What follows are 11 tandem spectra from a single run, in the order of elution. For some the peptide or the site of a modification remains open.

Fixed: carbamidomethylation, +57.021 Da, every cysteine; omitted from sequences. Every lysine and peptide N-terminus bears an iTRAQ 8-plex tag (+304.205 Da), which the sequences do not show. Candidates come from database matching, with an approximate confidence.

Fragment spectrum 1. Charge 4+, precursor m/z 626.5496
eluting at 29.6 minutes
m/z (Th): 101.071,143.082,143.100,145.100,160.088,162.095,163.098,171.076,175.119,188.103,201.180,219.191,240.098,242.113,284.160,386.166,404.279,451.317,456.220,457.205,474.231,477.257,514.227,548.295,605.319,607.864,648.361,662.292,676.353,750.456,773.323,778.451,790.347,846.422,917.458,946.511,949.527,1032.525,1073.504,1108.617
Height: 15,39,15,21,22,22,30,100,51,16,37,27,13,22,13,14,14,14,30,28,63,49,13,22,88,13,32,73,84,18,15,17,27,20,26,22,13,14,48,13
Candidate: GDAGAP[+15.9949]GAP[+15.9949]GSQGAP[+15.9949]GLQGMP[+15.9949]GER (40%) or another sequence or form (60%)
Ion assignments:
ion	m/z
Imm-Q	101.071
internal-P[+15.9949]G-28	143.082
internal-P[+15.9949]G	171.076
y1	175.119
internal-GAP[+15.9949]	242.113
internal-P[+15.9949]GL	284.160
internal-P[+15.9949]GSQ	386.166
y4-18	456.220
y4-17	457.205
y4	474.231
b2	477.257
internal-P[+15.9949]GSQGA	514.227
b3	548.295
b4	605.319
a5	648.361
y6	662.292
b5	676.353
y7-17	773.323
y7	790.347
b7	846.422
b8	917.458
y10	1073.504

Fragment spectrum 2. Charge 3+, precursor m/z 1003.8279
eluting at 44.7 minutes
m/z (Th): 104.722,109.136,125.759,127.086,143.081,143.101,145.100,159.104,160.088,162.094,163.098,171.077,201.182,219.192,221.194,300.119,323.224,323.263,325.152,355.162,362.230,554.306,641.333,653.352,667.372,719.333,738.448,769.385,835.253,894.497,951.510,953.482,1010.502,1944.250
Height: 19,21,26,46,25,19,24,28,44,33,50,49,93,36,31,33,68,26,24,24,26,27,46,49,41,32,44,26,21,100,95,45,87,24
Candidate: GFSGLQGPP[+15.9949]GPP[+15.9949]GSP[+15.9949]GEQGPSGASGPAGPR (30%) or another sequence or form (70%)
Ion assignments:
ion	m/z
internal-P[+15.9949]GE	300.119
b1	362.230
y6	554.306
y7	641.333
b4	653.352
y16(2+)	719.333
y9	769.385
b6	894.497
b7	951.510
y11	953.482
y12	1010.502

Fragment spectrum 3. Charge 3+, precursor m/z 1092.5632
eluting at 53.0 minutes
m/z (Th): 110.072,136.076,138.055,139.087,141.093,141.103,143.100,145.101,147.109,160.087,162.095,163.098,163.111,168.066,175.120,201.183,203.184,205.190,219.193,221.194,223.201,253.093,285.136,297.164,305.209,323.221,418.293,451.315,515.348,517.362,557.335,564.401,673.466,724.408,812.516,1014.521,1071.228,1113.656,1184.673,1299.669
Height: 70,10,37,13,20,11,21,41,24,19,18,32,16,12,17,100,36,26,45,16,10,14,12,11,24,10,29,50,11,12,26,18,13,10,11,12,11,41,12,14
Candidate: LVRPEVDVM[+15.9949]CTAFHDNEETFLK picked at isotope +1 (85%) or another sequence or form (15%)
Modified residues: oxidation on M9
Chemical formula: C130[13C]14H228N36[15N]2O44S2
Intensity explained: 30%
Ion assignments:
ion	m/z
Imm-H	110.072
b1	418.293
y1	451.315
b2	517.362
b7(2+)	557.335
y2	564.401
b3	673.466
y4	812.516
b7	1113.656
y8	1299.669

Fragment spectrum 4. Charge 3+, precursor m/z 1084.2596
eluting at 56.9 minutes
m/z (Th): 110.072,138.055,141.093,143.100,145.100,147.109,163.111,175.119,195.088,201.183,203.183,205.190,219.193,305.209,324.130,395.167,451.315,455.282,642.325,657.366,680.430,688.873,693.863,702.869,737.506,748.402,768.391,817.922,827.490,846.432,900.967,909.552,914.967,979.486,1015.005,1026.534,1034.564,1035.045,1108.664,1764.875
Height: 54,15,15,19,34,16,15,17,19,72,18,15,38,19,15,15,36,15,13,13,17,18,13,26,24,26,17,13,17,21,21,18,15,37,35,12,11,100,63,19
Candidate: KGDTFSCMVGHEALPLAFTQK picked at isotope +1 (99%)
Modified residues: only the fixed ones
Chemical formula: C124[13C]21H233N36[15N]3O40S2
Intensity explained: 49%
Ion assignments:
ion	m/z
Imm-H	110.072
internal-GH	195.088
whole tag	305.209
internal-GHE	324.130
internal-GHEA	395.167
y1	451.315
b3(2+)	455.282
y3	680.430
b7-18(2+)	693.863
b7(2+)	702.869
b1	737.506
b8(2+)	768.391
b9(2+)	817.922
y4	827.490
b10(2+)	846.432
b3	909.552
b11(2+)	914.967
b12(2+)	979.486
b13(2+)	1015.005
y7	1108.664

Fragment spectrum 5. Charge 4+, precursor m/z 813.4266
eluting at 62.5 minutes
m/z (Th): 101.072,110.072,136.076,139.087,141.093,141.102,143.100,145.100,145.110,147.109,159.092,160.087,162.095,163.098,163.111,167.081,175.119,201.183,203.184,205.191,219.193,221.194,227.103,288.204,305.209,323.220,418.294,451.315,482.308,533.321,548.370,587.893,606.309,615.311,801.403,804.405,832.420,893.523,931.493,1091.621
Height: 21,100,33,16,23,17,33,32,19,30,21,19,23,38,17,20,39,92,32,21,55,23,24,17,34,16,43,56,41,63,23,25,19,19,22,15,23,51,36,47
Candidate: FGGEHVPNSPFQVTALAGDQPSVQPPLR picked at isotope +1 (85%) or another sequence or form (15%)
Modified residues: only the fixed ones
Chemical formula: C139[13C]7H225N40[15N]O43
Intensity explained: 30%
Ion assignments:
ion	m/z
Imm-Q	101.072
Imm-H	110.072
y1	175.119
y2	288.204
y4	482.308
b9-18(2+)	606.309
b9(2+)	615.311
b12(2+)	801.403
b5	832.420
y8	893.523
b6	931.493

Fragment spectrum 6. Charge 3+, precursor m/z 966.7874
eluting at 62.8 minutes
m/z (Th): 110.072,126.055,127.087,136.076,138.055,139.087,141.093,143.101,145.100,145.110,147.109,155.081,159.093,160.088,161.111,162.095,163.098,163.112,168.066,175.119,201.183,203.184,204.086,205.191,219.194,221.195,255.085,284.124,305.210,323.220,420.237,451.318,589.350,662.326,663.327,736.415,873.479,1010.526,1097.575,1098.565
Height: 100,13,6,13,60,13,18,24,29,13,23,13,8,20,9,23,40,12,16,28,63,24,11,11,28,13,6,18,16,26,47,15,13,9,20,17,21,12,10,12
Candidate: N[+0.9840]GADCPCHQLDNLSHHFLIMGR picked at isotope +1 (85%) or another sequence or form (15%)
Modified residues: deamidation on N1
Chemical formula: C115[13C]7H189N38[15N]O37S3
Intensity explained: 33%
Ion assignments:
ion	m/z
Imm-H	110.072
y1	175.119
whole tag	305.210
b1	420.237
y5	589.350
b4	663.327
y6	736.415
y7	873.479
y8	1010.526
y9	1097.575

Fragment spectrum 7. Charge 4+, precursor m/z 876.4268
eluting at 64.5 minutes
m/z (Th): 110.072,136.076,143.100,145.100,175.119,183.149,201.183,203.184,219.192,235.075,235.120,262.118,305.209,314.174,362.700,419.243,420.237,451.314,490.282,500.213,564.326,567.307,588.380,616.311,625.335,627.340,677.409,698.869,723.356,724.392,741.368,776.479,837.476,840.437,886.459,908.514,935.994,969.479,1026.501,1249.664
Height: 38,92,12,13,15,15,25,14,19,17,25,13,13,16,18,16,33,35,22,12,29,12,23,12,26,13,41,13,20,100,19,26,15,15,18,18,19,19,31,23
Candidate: DFSSVEGVSMEP[+15.9949]GTFNVFPCYQLHK picked at isotope +3 (55%) or DFSSVEGVSM[+15.9949]EPGTFN[+0.9840]VFPCYQLHK picked at isotope +2 (30%) or DFSSVEGVSM[+15.9949]EPGTFNVFPCYQLHK picked at isotope +3 (5%)
Ion assignments under the best match:
ion	m/z
Imm-H	110.072
Imm-Y	136.076
internal-FN	262.118
whole tag	305.209
b1	420.237
y1	451.314
b2	567.307
y2	588.380
y7(2+)	625.335
y8(2+)	698.869
b4-18	723.356
b4	741.368
b5	840.437
b6	969.479
b7	1026.501
y7	1249.664

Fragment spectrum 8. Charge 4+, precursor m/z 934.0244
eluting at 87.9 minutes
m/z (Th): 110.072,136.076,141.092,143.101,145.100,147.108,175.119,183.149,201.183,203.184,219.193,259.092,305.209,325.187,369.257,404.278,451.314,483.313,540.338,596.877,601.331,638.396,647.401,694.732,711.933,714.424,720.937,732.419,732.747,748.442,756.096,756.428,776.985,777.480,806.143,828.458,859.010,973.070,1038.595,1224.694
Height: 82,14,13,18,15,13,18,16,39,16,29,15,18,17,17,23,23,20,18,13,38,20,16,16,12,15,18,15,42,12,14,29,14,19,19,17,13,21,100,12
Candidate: KLN[+0.9840]NLTFLYLDHNALESVPLNLPESLR (85%) or KLNN[+0.9840]LTFLYLDHNALESVPLNLPESLR (10%)
Modified residues: deamidation on N3
Chemical formula: C156[13C]14H274N42[15N]2O49
Precursor mass error: -0.7 ppm
Intensity explained: 64%
Ion assignments under the best match:
ion	m/z
Imm-H	110.072
Imm-Y	136.076
y1	175.119
internal-PLN	325.187
b1(2+)	369.257
b3(2+)	483.313
b4(2+)	540.338
b5(2+)	596.877
y5	601.331
b6-18(2+)	638.396
b6(2+)	647.401
b12(3+)	694.732
b7-18(2+)	711.933
b7(2+)	720.937
b13(3+)	732.747
b14(3+)	756.428
b8(2+)	777.480
y7	828.458
b9(2+)	859.010
b11(2+)	973.070
y9	1038.595
y11	1224.694

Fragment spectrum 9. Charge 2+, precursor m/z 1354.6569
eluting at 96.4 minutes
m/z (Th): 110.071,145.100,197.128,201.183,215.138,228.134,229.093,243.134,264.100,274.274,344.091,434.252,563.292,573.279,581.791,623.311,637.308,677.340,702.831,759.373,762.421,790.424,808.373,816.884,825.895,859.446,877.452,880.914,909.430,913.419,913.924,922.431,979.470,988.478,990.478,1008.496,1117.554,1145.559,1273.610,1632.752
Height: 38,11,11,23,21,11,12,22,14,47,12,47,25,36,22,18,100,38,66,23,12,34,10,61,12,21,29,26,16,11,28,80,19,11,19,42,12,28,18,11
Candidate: EENLSMHQMLDQTLLELNNM picked at isotope +1 (98%)
Modified residues: only the fixed ones
Chemical formula: C106[13C]7H187N30[15N]O39S3
Intensity explained: 61%
Ion assignments:
ion	m/z
Imm-H	110.071
internal-TL-18	197.128
internal-TL	215.138
internal-NL	228.134
internal-NN	229.093
internal-LE	243.134
y2	264.100
b1	434.252
b2	563.292
b3	677.340
b10(2+)	759.373
b4	790.424
b11-17(2+)	808.373
b11(2+)	816.884
b5-18	859.446
b5	877.452
b12(2+)	880.914
b13-18(2+)	922.431
b14-17(2+)	979.470
b6-18	990.478
b6	1008.496
a7	1117.554
b7	1145.559
b8	1273.610
b11	1632.752

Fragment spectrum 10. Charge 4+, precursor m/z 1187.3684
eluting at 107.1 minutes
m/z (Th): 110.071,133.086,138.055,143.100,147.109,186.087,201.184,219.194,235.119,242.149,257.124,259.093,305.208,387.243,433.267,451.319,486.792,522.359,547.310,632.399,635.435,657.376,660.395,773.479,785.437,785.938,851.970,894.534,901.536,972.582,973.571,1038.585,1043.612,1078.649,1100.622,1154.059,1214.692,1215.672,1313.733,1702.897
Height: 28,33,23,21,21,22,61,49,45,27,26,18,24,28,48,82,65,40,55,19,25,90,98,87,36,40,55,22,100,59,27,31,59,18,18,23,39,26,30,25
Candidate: QNLLQAAGNVGQASGELLQQIGESDTDPHFQDALMQLAK picked at isotope +2 (85%) or another sequence or form (15%)
Modified residues: only the fixed ones
Chemical formula: C190[13C]14H331N57[15N]2O68S
Intensity explained: 64%
Ion assignments:
ion	m/z
Imm-H	110.071
internal-GQ	186.087
internal-PH	235.119
internal-LQ	242.149
internal-QQ	257.124
b1	433.267
y1	451.319
y2	522.359
b2	547.310
a3	632.399
y3	635.435
b3	660.395
b4	773.479
y12(2+)	851.970
y5	894.534
b5	901.536
b6	972.582
b7	1043.612
y7	1078.649
b8	1100.622
y18(2+)	1154.059
b9	1214.692
b10	1313.733
y12	1702.897

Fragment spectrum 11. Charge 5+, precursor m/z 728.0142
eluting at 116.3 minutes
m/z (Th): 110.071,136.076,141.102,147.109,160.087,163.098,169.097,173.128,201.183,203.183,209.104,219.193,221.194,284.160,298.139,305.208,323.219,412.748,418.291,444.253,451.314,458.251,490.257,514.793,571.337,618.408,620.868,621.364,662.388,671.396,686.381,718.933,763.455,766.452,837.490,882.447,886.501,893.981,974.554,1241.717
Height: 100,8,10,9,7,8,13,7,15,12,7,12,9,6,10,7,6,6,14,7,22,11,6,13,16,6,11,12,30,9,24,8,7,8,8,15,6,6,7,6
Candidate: LLSHCLLVTLAAHLPAEFTPAVHASLDK picked at isotope +3 (99%)
Modified residues: only the fixed ones
Chemical formula: C152[13C]14H270N42[15N]2O44S
Intensity explained: 68%
Ion assignments:
ion	m/z
Imm-H	110.071
internal-PA-28	141.102
internal-PA	169.097
internal-AH	209.104
internal-PAE	298.139
whole tag	305.208
b1	418.291
y1	451.314
b5(2+)	458.251
b6(2+)	514.793
b7(2+)	571.337
b3	618.408
b8(2+)	620.868
y9(2+)	621.364
b9-18(2+)	662.388
b9(2+)	671.396
b10-18(2+)	718.933
b11(2+)	763.455
y4	766.452
y5	837.490
y14(2+)	893.981
y6	974.554
y9	1241.717

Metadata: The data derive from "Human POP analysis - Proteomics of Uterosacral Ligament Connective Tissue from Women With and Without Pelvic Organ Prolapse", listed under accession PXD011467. The sample comes from Homo sapiens. The sample: material: uterosacral ligament connective tissue. The protease here was trypsin. Acquired on Q Exactive.